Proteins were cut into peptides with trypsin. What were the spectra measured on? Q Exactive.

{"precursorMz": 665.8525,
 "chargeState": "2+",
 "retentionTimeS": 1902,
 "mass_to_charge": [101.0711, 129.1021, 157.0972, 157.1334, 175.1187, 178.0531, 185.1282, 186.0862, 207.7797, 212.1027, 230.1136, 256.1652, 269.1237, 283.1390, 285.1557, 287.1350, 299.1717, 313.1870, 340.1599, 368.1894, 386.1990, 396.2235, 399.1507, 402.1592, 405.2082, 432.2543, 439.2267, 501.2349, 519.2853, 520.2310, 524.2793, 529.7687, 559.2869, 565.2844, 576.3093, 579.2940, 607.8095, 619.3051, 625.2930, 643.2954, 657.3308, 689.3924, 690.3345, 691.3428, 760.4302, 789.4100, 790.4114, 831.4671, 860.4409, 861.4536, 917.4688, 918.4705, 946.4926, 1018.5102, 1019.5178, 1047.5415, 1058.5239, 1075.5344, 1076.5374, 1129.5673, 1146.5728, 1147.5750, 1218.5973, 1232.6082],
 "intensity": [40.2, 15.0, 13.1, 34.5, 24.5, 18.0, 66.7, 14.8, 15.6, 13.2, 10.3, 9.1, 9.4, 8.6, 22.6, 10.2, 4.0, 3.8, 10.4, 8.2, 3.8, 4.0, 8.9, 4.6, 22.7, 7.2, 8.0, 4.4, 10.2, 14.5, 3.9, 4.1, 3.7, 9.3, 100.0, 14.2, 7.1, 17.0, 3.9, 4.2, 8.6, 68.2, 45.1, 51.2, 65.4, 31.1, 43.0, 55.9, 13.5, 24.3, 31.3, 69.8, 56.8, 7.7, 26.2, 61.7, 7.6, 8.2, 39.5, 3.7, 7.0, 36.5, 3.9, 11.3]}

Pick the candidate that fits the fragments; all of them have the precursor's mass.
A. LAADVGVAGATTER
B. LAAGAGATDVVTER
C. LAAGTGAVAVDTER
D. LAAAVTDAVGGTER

The answer is C, LAAGTGAVAVDTER. Ion types: b and y; matched: 7 for A, 8 for B, 14 for C and 6 for D.

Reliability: 0.99
Ions assigned: [(157.13, "a2"), (175.12, "y1"), (185.13, "b2"), (212.10, "int AGT-H2O"), (230.11, "int AGT"), (256.17, "b3"), (287.14, "y2-NH3"), (299.17, "int GAVA"), (313.19, "b4"), (386.20, "y7-H2O 2+"), (396.22, "b5-H2O"), (405.21, "y3"), (520.23, "y4"), (524.28, "b7-H2O"), (619.31, "y5"), (657.33, "precursor-NH3 2+"), (690.33, "y6"), (789.41, "y7"), (860.44, "y8"), (917.47, "y9"), (1018.51, "y10"), (1075.53, "y11"), (1146.57, "y12")]
Apparently also in the isolation window: VGQTDAAIGSSGLR/2 at m/z 666.35, with b2 157.10, b3 285.16, y4 432.25, y5 519.29, y6 576.31, y7 689.39, y8 760.43, y9 831.47, y10 946.49, y11 1047.54